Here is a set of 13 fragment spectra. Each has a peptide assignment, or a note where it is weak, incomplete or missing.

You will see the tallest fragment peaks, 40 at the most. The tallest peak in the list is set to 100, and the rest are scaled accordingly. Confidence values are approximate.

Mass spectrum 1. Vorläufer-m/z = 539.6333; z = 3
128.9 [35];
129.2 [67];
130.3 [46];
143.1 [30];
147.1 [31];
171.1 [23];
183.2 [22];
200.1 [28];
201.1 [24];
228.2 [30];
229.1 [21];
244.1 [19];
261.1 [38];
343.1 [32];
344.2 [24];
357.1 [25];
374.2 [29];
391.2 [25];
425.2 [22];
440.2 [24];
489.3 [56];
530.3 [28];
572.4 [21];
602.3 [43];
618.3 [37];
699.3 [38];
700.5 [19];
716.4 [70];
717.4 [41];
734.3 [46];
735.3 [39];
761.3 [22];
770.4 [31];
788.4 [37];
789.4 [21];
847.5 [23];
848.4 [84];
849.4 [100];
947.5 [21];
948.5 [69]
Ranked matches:
1) TDKLTTAGLNIDLNK | firm
Mass error: -0.0 ppm | Backbone bonds with an ion: 7 of 14 | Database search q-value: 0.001 | From protein: Uncharacterized protein (Tery_1512, Q115M7) | Position in protein: 104-118 | Measured neutral mass: 1615.878 Da | Stretches of unproven order: T1-G8
Annotation: 716.4 = y6, 489.3 = y4, 602.3 = y5, 717.4 = y6 M+1, 261.1 = y2, 788.4 = b8, 147.1 = y1, 374.2 = y3, 357.1 = b7-H2O++ or y3-NH3, 440.2 = b4-H2O, 789.4 = b8 M+1, 244.1 = y2-NH3

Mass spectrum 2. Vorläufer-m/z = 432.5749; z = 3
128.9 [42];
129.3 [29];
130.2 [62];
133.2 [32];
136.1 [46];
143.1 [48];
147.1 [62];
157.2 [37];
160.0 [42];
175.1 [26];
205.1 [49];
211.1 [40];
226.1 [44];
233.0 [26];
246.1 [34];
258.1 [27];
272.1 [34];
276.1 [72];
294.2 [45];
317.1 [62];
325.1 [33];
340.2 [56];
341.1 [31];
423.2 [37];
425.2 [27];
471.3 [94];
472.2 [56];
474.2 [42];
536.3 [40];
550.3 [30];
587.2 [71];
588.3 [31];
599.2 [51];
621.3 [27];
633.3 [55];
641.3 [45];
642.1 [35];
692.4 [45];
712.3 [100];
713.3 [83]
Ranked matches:
1) IAFDHAGLPQVK | firm
Mass error: -0.4 ppm | Backbone bonds with an ion: 5 of 11 | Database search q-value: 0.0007 | From protein: D-alanine--D-alanine ligase (ddl, Q10X06) | Position in protein: 150-161 | Measured neutral mass: 1294.703 Da | Stretches of unproven order: I1-D4, H5-A6, G7-L8, P9-Q10
Annotation: 712.3 = b7 or y7, 471.3 = y4, 147.1 = y1, 641.3 = y6, 157.2 = a2, 246.1 = y2, 425.2 = y8++

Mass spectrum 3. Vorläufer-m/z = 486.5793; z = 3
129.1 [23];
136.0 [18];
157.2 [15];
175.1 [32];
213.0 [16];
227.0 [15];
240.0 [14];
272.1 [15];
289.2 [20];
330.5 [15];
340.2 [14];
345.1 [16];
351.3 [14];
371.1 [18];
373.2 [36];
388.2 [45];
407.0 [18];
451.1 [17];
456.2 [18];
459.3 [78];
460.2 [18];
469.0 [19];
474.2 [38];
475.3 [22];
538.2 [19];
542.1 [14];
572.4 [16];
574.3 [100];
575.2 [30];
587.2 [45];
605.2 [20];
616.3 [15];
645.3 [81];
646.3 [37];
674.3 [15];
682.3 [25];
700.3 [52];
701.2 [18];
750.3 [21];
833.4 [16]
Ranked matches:
1) SEKEPELADAVNR | firm
Mass error: +0.2 ppm | Backbone bonds with an ion: 9 of 12 | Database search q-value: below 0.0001 | From protein: dTDP-4-dehydrorhamnose reductase (Tery_1344, Q116B5) | Position in protein: 66-78 | Measured neutral mass: 1456.716 Da | Stretches of unproven order: S1-K3, P5-E6
Annotation: 574.3 = y5, 645.3 = y6, 459.3 = y4, 700.3 = b6, 388.2 = y3, 474.2 = b4, 646.3 = y6 M+1, 175.1 = y1, 575.2 = y5 M+1, 682.3 = b6-H2O, 289.2 = y2, 701.2 = b6 M+1, 460.2 = y4 M+1, 456.2 = b4-H2O, 345.1 = b3, 272.1 = y2-NH3, 157.2 = y1-H2O

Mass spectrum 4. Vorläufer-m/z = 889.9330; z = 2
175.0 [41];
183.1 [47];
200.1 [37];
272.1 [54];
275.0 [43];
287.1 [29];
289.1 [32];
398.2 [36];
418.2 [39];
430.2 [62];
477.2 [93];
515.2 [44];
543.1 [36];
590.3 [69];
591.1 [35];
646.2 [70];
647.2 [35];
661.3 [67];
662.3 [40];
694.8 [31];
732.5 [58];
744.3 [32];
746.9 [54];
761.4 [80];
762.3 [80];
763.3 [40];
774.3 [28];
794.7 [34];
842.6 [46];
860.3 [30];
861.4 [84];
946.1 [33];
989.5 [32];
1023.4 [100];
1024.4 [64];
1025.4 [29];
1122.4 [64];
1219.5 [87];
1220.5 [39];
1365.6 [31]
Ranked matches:
1) AQSC(+57.02)LTEQVTALSDQK | firm
Mass error: -0.1 ppm | Backbone bonds with an ion: 9 of 15 | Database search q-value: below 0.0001 | From protein: OpcA protein (Tery_4316, Q10WR3) | Position in protein: 397-412 | Measured neutral mass: 1777.851 Da | Stretches of unproven order: A1-Q2, C4-L5, T6-E7, T10-A11, S13-D14, Q15-K16
Annotation: 477.2 = y4, 1219.5 = y11, 861.4 = y8, 762.3 = y7, 590.3 = y5, 661.3 = b6 or y6, 746.9 = y13++, 183.1 = b2-NH3, 275.0 = y2, 763.3 = y7 M+1, 1220.5 = y11 M+1, 200.1 = b2, 543.1 = b5-NH3, 591.1 = y5 M+1, 989.5 = y9, 287.1 = b3

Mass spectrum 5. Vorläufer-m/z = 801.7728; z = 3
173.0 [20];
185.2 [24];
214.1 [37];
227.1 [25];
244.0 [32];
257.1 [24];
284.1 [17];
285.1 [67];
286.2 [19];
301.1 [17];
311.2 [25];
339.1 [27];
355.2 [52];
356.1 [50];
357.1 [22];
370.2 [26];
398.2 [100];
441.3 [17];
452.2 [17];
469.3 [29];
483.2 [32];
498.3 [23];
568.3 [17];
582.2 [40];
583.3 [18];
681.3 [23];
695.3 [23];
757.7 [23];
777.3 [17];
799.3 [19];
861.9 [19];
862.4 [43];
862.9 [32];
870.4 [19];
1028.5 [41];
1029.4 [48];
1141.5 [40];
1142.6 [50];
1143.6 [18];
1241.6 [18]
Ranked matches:
1) VNAAIVLPEQQVISAAWDHTIK | firm
Mass error: +0.3 ppm | Backbone bonds with an ion: 11 of 21 | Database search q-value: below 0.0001 | From protein: WD-40 repeat (Tery_3206, Q10ZJ8) | Position in protein: 446-467 | Measured neutral mass: 2402.297 Da | Stretches of unproven order: V1-N2, A4-I5, P8-Q11, S14-A15, W17-D18, H19-K22
Annotation: 285.1 = b3, 862.4 = y15++, 1028.5 = y9, 582.2 = b11++, 1141.5 = y10, 214.1 = b2, 469.3 = b5, 339.1 = b4-NH3, 257.1 = a3, 498.3 = y4, 681.3 = b7, 870.4 = y7, 799.3 = y6, 452.2 = b5-NH3, 441.3 = a5, 568.3 = b6

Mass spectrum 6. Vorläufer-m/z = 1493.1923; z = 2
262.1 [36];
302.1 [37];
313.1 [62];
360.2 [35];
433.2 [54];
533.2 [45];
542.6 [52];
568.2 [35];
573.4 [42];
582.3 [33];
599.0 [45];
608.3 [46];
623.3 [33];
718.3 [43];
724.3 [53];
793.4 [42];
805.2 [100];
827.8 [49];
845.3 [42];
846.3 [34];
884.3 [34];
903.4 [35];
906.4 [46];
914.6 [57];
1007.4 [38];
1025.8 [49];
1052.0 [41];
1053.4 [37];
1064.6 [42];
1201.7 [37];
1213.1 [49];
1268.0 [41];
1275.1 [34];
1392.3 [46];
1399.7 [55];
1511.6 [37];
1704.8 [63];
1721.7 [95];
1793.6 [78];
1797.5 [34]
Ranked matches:
1) TEAADETSC(+57.02)DIAPLEDFLTLMEGTSLR | good
Mass error: +2.3 ppm | Backbone bonds with an ion: 9 of 26 | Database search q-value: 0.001 | From protein: Zn-dependent hydrolase (Tery_3370, Q10Z52) | Position in protein: 206-232 | Measured neutral mass: 2984.370 Da | Stretches of unproven order: T1-A3, A4-T7, C9-A12, P13-L14, E15-L18, M21-E22, G23-R27
Annotation: 805.2 = b8, 1721.7 = y15, 906.4 = y8, 533.2 = y5, 718.3 = b7, 793.4 = y7, 1007.4 = y9, 1511.6 = y13, 302.1 = b3

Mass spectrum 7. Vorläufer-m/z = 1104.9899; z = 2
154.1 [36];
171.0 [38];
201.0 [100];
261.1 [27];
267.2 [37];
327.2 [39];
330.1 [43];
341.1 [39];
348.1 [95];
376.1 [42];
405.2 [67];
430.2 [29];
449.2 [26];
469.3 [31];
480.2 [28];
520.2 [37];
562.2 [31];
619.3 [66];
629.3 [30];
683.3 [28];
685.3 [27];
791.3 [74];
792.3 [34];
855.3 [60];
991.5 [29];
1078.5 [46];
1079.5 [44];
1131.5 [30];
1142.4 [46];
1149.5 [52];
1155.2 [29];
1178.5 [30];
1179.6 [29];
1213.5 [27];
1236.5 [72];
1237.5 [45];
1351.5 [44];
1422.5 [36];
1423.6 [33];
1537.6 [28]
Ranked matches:
1) EAFFLDADSASSLGDVDFM(+15.99)R | good
Mass error: -1.3 ppm | Backbone bonds with an ion: 7 of 19 | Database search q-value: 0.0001 | From protein: Uncharacterized protein (Tery_4773, Q10VJ8) | Position in protein: 19-38 | Measured neutral mass: 2207.965 Da | Stretches of unproven order: E1-A2, F4-S9, S11-L13, G14-D15, V16-D17, F18-R20
Annotation: 201.0 = b2, 348.1 = b3, 855.3 = y7, 1142.4 = y10, 330.1 = b3-H2O, 469.3 = y3, 683.3 = y5, 1213.5 = y11

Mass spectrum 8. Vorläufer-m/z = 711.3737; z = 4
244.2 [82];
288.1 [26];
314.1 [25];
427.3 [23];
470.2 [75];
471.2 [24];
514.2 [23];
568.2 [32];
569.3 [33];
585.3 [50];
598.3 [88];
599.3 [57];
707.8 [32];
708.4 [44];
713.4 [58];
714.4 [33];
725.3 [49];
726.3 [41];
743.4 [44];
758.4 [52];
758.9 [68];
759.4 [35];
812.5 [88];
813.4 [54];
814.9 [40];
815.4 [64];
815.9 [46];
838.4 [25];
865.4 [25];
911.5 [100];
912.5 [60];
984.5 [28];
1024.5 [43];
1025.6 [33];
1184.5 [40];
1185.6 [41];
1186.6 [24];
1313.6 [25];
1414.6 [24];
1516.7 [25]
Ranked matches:
1) SALQNAASIAGMVLTTEC(+57.02)IVVDKPEPK | firm
Mass error: +1.4 ppm | Backbone bonds with an ion: 16 of 26 | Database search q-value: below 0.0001 | From protein: Chaperonin GroEL 2 (groEL2, Q10WQ4) | Position in protein: 502-528 | Measured neutral mass: 2841.466 Da | Stretches of unproven order: S1-N5, A7-S8, I9-G11, M12-V13, P24-E25, P26-K27
Annotation: 911.5 = y8, 598.3 = y5, 812.5 = y7, 244.2 = y2, 470.2 = y4, 758.9 = y13++, 912.5 = y8 M+1, 713.4 = y6, 813.4 = y7 M+1, 585.3 = b6, 725.3 = b8-H2O, 743.4 = b8, 1024.5 = y9, 814.9 = y14++, 1184.5 = y10, 714.4 = y6 M+1, 1025.6 = y9 M+1, 707.8 = y12++, 568.2 = b6-NH3, 984.5 = b11, 1313.6 = y11, 838.4 = b9-H2O, 471.2 = y4 M+1, 1414.6 = y12, 514.2 = b5

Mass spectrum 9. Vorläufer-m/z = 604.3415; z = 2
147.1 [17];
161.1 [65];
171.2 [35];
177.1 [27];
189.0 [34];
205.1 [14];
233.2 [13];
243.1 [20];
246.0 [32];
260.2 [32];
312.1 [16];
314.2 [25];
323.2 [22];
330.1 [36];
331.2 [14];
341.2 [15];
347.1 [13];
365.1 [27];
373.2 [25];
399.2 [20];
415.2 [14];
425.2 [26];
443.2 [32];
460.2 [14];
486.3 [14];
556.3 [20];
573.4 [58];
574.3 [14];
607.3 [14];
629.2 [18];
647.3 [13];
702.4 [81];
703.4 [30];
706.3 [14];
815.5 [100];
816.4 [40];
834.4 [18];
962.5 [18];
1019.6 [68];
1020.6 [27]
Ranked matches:
1) GMGFLESLLLK | firm
Mass error: +0.2 ppm | Backbone bonds with an ion: 9 of 10 | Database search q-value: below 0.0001 | From protein: Methyltransferase type 11 (Tery_1479, Q115Q6) | Position in protein: 1226-1236 | Measured neutral mass: 1206.668 Da | Stretches of unproven order: G1-M2
Annotation: 815.5 = y7, 702.4 = y6, 1019.6 = y9, 161.1 = a2, 573.4 = y5, 816.4 = y7 M+1, 189.0 = b2, 260.2 = y2, 246.0 = b3, 703.4 = y6 M+1, 365.1 = a4, 1020.6 = y9 M+1, 373.2 = y3, 243.1 = y2-NH3, 556.3 = y5-NH3, 399.2 = y7-H2O++, 962.5 = y8, 147.1 = y1, 574.3 = y5 M+1, 486.3 = y4

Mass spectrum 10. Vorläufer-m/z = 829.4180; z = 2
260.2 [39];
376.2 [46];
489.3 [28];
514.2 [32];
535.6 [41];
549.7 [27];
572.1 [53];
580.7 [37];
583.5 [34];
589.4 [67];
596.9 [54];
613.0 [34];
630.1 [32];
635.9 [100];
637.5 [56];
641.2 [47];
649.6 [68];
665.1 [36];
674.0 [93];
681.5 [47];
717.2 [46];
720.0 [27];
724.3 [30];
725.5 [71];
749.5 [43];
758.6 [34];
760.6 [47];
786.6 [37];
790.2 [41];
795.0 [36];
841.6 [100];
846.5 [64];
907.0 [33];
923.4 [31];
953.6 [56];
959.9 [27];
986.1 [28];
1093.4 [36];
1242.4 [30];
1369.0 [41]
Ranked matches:
1) NFARPPEGNDTAQIK | good
Mass error: -0.3 ppm | Backbone bonds with an ion: 5 of 14 | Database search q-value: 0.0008 | From protein: Extracellular solute-binding protein, family 1 (Tery_3377, Q10Z45) | Position in protein: 201-215 | Measured neutral mass: 1656.821 Da | Stretches of unproven order: N1-R4, P5-E7, G8-D10, T11-A12, I14-K15
Annotation: 635.9 = b12++, 846.5 = y8, 260.2 = y2, 489.3 = b4, 549.7 = b10++

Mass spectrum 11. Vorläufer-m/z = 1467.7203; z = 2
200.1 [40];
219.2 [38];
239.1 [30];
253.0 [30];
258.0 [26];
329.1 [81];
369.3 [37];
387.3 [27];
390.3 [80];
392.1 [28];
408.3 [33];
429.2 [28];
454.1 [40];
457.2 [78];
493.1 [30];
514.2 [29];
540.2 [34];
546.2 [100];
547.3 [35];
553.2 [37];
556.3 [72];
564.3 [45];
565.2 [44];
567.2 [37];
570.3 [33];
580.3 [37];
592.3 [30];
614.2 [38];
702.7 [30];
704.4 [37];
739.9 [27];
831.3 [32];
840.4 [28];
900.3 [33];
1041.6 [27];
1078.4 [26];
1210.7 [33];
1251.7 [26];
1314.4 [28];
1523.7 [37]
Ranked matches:
1) AIAGEAGVPFFSISGSEFVEM(+15.99)FVGVGASR | tentative
Measured neutral mass: 2933.426 Da
Annotation: 546.2 = y6, 390.3 = y4, 547.3 = y6 M+1, 570.3 = b7, 239.1 = b3-NH3, 1314.4 = y12

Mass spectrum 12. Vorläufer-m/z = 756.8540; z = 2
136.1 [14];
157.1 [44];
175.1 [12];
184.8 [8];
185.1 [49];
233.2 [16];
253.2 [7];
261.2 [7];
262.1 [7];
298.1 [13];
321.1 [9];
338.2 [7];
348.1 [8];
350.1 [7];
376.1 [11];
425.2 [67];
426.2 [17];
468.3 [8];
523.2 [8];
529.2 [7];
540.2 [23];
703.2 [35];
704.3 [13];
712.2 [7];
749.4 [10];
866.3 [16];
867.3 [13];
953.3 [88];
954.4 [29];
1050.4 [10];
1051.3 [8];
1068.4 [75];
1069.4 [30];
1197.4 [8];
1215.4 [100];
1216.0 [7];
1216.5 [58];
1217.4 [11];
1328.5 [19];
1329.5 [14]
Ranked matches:
1) ALIFDSYYDSYR | firm
Mass error: +0.1 ppm | Backbone bonds with an ion: 10 of 11 | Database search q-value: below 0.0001 | From protein: Elongation factor 4 (lepA, Q112D2) | Position in protein: 198-209 | Measured neutral mass: 1511.693 Da | Stretches of unproven order: A1-L2
Annotation: 1215.4 = y9, 953.3 = y7, 1068.4 = y8, 425.2 = y3, 185.1 = b2, 157.1 = a2, 703.2 = y5, 1069.4 = y8 M+1, 954.4 = y7 M+1, 540.2 = y4, 1328.5 = y10, 426.2 = y3 M+1, 866.3 = y6, 1329.5 = y10 M+1, 136.1 = immonium Y, 704.3 = y5 M+1, 298.1 = b3, 175.1 = y1, 1050.4 = y8-H2O, 321.1 = y2-NH3, 523.2 = y4-NH3, 468.3 = y7-H2O++, 1197.4 = y9-H2O, 338.2 = y2, 712.2 = y11-H2O++

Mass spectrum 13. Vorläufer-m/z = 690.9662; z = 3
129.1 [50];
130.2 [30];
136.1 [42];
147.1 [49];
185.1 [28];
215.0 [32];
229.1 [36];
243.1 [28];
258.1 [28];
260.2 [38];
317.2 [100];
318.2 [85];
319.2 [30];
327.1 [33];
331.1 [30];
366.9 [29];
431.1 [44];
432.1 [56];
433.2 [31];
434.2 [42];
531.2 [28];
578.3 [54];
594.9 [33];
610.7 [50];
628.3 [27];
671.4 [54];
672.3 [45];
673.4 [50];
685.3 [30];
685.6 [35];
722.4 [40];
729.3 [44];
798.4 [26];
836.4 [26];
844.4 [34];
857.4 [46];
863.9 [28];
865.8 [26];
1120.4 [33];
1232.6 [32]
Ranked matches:
1) ENNSEAGHLNFETC(+57.02)FSSK | good
Mass error: +0.9 ppm | Backbone bonds with an ion: 5 of 17 | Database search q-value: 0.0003 | From protein: TPR repeat (Tery_1518, Q115M2) | Position in protein: 530-547 | Measured neutral mass: 2069.877 Da | Stretches of unproven order: E1-N3, S4-H8, L9-E12, C14-S17
Annotation: 129.1 = y1-H2O, 147.1 = y1, 857.4 = y15++, 729.3 = y6, 722.4 = b13++, 1232.6 = y10, 628.3 = y5

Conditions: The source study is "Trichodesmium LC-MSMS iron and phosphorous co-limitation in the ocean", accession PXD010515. The sample derives from Trichodesmium erythraeum IMS101. Trichodesmium erythraeum IMS101 was grown under replete, iron-limited, phosphorus-limited and Fe/P co-limited conditions. Cell lines had been selected under 380 or 750 ppm CO2 for about 7 years. The study compares label-free proteomes across nutrient and CO2 treatments with three biological replicates each. Recorded for this sample: strain: IMS101. For digestion, trypsin was used. Measurements were performed with Orbitrap Fusion as the instrument. Fragment tolerance: 0.5 m/z.